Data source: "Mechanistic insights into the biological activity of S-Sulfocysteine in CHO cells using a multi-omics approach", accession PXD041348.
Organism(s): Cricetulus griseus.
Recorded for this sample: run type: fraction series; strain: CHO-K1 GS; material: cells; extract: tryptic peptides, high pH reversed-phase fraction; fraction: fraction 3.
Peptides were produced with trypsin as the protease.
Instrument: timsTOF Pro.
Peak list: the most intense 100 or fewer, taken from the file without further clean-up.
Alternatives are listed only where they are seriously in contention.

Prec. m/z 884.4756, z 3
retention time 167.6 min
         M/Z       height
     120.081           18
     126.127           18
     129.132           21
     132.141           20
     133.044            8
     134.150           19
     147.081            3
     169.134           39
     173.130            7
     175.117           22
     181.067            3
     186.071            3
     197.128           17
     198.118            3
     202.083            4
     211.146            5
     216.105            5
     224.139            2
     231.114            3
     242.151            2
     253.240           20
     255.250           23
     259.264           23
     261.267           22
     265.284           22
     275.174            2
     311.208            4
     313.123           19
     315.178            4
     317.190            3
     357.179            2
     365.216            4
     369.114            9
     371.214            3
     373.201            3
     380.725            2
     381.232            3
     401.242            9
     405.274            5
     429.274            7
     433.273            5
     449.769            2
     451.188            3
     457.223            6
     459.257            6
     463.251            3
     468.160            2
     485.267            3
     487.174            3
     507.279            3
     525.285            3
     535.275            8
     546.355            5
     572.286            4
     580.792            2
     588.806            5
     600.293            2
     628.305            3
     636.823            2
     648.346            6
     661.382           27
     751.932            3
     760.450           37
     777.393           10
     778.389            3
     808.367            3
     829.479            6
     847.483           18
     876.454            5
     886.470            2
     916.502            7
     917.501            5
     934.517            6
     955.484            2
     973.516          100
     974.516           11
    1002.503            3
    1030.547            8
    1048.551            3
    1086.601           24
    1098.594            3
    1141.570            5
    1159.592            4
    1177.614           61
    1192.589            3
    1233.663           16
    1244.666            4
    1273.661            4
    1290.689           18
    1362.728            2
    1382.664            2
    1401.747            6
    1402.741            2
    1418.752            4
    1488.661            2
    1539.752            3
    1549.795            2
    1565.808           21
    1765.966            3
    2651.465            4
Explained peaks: [(175.117, "y1 +R"), (535.275, "y4 +C(cam)SL"), (648.346, "y5 +L"), (777.393, "y6 +E"), (876.454, "y7 +V"), (973.516, "y8 +P"), (1086.601, "y9 +L"), (1233.663, "y10 +F"), (433.273, "b1 +(tmtpro)-Q"), (546.355, "b2 +L"), (661.382, "b3 +D"), (760.450, "b4 +V"), (847.483, "b5 +S"), (934.517, "b6 +S"), (1048.551, "b7 +N"), (1177.614, "b8 +E"), (1290.689, "b9 +L"), (1418.752, "b10 +Q"), (1565.808, "b11 +F"), (955.484, "y8-H2O"), (829.479, "b5-H2O"), (916.502, "b6-H2O"), (1030.547, "b7-H2O"), (1159.592, "b8-H2O"), (1273.661, "b9-NH3"), (405.274, "a1"), (169.134, "int(PV-CO)"), (197.128, "int(PV)"), (202.083, "int(SN)"), (211.146, "int(LP)"), (242.151, "int(LQ)"), (357.179, "int(NEL)"), (120.081, "imm. F"), (133.044, "imm. C(cam)"), (126.127, "reporter"), (129.132, "reporter"), (132.141, "reporter"), (134.150, "reporter"), (917.501, "b6-H2O M+1"), (974.516, "y8 M+1")]
Possible peptides:
1) (tmtpro)-QLDVSSNELQFLPVELC(cam)SLR	very strong, 99%
Elemental formula: C110[13C]7H192N28[15N]2O37S | Error: +3.3 ppm | Intensity explained: 66% | Backbone bonds with an ion: 17 of 19 | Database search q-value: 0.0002 | Order not shown by the fragments: C17-L19